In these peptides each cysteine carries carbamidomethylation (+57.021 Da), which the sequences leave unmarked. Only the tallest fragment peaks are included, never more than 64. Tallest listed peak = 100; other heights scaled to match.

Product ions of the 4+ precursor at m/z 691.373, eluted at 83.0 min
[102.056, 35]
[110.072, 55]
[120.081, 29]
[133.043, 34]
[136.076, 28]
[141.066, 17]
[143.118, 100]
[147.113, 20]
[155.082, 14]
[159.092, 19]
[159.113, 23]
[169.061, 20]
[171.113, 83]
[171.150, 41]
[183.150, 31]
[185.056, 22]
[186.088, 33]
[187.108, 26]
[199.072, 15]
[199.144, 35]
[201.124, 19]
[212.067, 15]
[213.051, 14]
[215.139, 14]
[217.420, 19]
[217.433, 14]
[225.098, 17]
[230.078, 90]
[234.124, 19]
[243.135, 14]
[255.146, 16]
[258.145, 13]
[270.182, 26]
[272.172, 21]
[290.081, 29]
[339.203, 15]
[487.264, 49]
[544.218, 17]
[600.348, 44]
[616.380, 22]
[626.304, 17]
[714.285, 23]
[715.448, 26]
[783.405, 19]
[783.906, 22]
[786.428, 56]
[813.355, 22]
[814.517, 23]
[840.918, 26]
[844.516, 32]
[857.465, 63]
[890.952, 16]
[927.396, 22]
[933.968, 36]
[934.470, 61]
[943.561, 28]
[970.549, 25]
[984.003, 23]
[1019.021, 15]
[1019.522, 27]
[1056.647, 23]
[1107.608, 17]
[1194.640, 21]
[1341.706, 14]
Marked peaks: y1 +K (147.11), y4 +K(gg)QV (616.38), y5 +V (715.45), y6 +V (814.52), y7 +E (943.56), y8 +L (1056.65), b2 +DN (230.08), b2-H2O (212.07), b2-NH3 (213.05), Imm-E (102.06), Imm-H (110.07)
Call: DNLGIQHSQPSSDTLLLEVVK(gg)QVK - leaning, 80%; else DNLGIQHSQPSSDTLLLEVVKQVK(gg) - doubtful, 10%
Too few site-determining ions to place the modification firmly.
Protein match: Neurobeachin-like protein 1 (NBEAL1, Q6ZS30)
Residues: 1831-1854
Species: Homo sapiens
Likely co-fragmented peptide: ANEFHDVNCEVVAVSVDSHFSHLAWINTPR, 5+, precursor 690.93. Ions: b2 (186.09), y2 (272.17), y4 (487.26), y5 (600.35), b6 (714.29), y6 (786.43), b7 (813.36), y7 (857.47), b8 (927.40), y8 (970.55), y9 (1107.61), y10 (1194.64), y11 (1341.71)

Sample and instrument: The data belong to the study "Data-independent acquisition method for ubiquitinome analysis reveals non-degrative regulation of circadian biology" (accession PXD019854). The material is from Homo sapiens. Enzymatic digestion was performed using trypsin. Measured on Q Exactive (HCD).